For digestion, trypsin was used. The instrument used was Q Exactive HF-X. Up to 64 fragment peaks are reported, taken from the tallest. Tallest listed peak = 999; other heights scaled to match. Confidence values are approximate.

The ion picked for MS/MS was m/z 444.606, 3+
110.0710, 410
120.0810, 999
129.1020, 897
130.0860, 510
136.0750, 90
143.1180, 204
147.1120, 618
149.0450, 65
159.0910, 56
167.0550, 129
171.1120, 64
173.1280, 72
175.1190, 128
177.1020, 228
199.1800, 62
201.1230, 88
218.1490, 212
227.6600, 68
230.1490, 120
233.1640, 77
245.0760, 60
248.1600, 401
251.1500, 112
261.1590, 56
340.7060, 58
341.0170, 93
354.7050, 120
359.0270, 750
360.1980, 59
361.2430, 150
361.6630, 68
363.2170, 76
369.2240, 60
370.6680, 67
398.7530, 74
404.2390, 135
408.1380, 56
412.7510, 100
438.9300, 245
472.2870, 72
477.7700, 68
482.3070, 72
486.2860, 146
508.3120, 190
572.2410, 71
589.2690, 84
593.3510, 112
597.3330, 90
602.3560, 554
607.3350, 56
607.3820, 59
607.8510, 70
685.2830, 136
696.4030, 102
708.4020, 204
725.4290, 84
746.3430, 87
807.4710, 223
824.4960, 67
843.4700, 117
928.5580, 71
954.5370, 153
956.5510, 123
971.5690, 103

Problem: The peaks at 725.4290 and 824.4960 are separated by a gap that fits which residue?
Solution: The peaks are 99.0670 apart, matching valine (V) with residue mass 99.0684.

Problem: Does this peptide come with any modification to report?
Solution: Nope.

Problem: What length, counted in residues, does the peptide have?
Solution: 11 residues in total.

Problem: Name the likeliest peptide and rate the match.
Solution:
1. KTRIPEVFLTK - 0.99

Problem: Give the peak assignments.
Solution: [(120.08, "imm F"), (129.10, "y1-H2O"), (130.09, "y1-NH3"), (147.11, "y1"), (230.15, "b2"), (233.16, "internal FL-CO"), (248.16, "y2"), (261.16, "internal FL"), (354.71, "b6-NH3²⁺"), (360.20, "y6-NH3²⁺"), (361.24, "y3"), (363.22, "b6²⁺"), (369.22, "b3-NH3"), (404.24, "b7-NH3²⁺"), (412.75, "b7²⁺"), (438.93, "precursor-NH3³⁺"), (477.77, "b8-NH3²⁺"), (482.31, "b4-NH3"), (486.29, "b8²⁺"), (508.31, "y4"), (593.35, "b10²⁺"), (602.36, "y10²⁺"), (607.38, "y5"), (708.40, "b6-NH3"), (725.43, "b6"), (807.47, "b7-NH3"), (824.50, "b7"), (954.54, "b8-NH3"), (971.57, "b8")]

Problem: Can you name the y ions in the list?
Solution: y1, y2, y3, y4, y5 and y10.